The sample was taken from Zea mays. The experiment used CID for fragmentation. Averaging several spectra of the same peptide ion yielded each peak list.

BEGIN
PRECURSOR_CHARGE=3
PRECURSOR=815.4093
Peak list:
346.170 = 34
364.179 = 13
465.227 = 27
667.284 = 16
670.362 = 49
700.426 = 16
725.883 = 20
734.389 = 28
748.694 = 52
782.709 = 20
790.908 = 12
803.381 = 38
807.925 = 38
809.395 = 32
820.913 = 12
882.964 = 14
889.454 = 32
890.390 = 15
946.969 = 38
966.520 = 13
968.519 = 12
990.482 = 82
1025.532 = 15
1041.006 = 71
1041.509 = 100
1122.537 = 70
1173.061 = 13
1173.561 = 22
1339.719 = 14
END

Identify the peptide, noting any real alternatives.
VTYTSDYFQPLYEHAVELIR
Conf.: 99%

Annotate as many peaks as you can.
346.170 -> b3-H2O; 364.179 -> b3; 465.227 -> b4; 667.284 -> b6; 670.362 -> y11 2+; 700.426 -> y6; 725.883 -> y12-NH3 2+; 734.389 -> y12 2+; 748.694 -> y18 3+; 807.925 -> y13 2+; 809.395 -> precursor-H2O 3+; 889.454 -> y14 2+; 946.969 -> y15 2+; 966.520 -> y8; 990.482 -> y16 2+; 1041.006 -> y17 2+; 1041.509 -> y17 2+ M+1; 1122.537 -> y18 2+; 1173.061 -> y19 2+; 1173.561 -> y19 2+ M+1; 1339.719 -> y11